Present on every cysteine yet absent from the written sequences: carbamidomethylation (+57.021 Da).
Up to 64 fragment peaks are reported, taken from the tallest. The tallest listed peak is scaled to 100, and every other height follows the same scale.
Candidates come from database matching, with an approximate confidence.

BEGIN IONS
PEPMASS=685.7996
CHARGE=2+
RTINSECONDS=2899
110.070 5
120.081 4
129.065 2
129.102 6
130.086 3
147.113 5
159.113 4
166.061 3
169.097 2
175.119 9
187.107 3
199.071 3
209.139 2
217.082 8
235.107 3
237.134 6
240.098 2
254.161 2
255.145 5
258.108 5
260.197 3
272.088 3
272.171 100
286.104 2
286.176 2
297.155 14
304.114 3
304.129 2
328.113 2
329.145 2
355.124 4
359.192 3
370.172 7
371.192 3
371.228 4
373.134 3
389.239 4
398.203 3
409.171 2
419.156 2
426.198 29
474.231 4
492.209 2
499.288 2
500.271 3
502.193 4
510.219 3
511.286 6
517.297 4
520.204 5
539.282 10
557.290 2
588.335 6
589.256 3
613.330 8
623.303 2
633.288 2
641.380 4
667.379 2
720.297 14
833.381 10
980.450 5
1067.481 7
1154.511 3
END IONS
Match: TDSSFIMDSDPR, confident, 99%
Modifications: none | Chemical formula: C56H87N15O23S | Monoisotopic mass: 1369.5820 Da | Precursor mass error: +1.9 ppm | Explained intensity: 51% | Protein match: Norrin (NDP, Q00604) | Residues: 26-37 | Taxon: Homo sapiens
Annotated peaks: 120.081 F immonium; 175.119 y1; 199.071 b2-H2O; 217.082 b2; 235.107 internal-SF; 254.161 y2-H2O; 255.145 y2-NH3; 272.171 y2; 286.104 b3-H2O; 304.114 b3; 370.172 y3-NH3; 373.134 b4-H2O; 474.231 y4; 520.204 b5-H2O; 589.256 y5; 633.288 b6-H2O; 720.297 y6; 833.381 y7; 980.450 y8; 1067.481 y9; 1154.511 y10

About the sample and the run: Sampled organism(s): Homo sapiens. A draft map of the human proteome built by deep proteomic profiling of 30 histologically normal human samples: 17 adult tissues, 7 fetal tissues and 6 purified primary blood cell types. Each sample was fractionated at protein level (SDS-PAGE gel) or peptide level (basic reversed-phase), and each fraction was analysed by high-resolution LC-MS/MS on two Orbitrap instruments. Recorded for this sample: clinical group: histologically normal; time: adult; material: ovary; extract: basic reversed-phase peptide fractionation; method: basic reversed-phase fractionation, LTQ Orbitrap Elite; fraction: 22. Proteins were subjected to digestion with trypsin. Frag. method: HCD.